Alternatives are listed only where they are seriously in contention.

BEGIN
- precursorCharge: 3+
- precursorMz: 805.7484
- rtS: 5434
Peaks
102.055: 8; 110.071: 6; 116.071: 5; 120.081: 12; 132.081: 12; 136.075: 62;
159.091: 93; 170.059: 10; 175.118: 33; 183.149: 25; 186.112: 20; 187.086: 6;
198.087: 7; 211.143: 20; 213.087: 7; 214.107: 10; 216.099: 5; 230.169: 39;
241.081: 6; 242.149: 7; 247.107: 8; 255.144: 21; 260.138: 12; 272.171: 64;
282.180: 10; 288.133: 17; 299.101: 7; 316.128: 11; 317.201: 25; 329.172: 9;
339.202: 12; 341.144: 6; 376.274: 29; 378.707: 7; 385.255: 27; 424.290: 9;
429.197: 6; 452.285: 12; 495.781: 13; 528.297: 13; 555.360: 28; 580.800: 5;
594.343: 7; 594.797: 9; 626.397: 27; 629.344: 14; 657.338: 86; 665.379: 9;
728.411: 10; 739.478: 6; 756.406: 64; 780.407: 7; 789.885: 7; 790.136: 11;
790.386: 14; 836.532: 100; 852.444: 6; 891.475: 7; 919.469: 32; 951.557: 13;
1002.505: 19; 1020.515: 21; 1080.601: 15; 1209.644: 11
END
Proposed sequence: [TMT6plex]-SPNEVYTWEEDPLAGIIPR (99%)
Modified residues: a TMT 6/10/11-plex tag on the N-terminus | Formula: C107[13C]4H168N25[15N]O34 | Monoisotopic mass: 2414.2321 Da | Error: -3.6 ppm | Matched intensity: 79% | Bonds covered: 16 of 18 | Source protein: Kinesin-like protein KIF11 (Kif11, Q6P9P6) | Taxon: Mus musculus | Neutral mass: 2414.223 Da | Order not fixed by the main ion series: P2-N3, G15-I16
Fragment ions:
mz,ion
102.055,immonium E
136.075,immonium Y
159.091,immonium W
175.118,y1
183.149,internal PL-CO
211.143,internal PL
213.087,internal DP
230.169,whole tag
242.149,internal LAG
255.144,y2-NH3
260.138,internal TW-CO
272.171,y2
282.180,internal PLA
288.133,internal TW
316.128,internal WE
317.201,b1
339.202,internal PLAG
341.144,internal PNE
385.255,y3
452.285,internal PLAGI
528.297,b3
555.360,y5
626.397,y6
629.344,a4
657.338,b4
728.411,a5
739.478,y7
756.406,b5
836.532,y8
891.475,a6
919.469,b6
951.557,y9
1002.505,b7-H2O
1020.515,b7
1080.601,y10
1209.644,y11

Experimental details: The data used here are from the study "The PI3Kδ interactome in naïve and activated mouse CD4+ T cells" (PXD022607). Source species: Mus musculus. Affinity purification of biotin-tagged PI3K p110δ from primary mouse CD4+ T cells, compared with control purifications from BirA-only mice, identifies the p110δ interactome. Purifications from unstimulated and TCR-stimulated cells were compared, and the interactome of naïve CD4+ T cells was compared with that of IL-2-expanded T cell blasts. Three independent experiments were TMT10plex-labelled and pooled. Experimental condition: material: CD4+ T cell blasts; extract: streptavidin affinity purification; mixed: p110δ-AviTag vs control pull-down, unstimulated vs TCR-stimulated. The digestion used trypsin. Fragment spectra were generated by HCD and measured on Q Exactive Plus.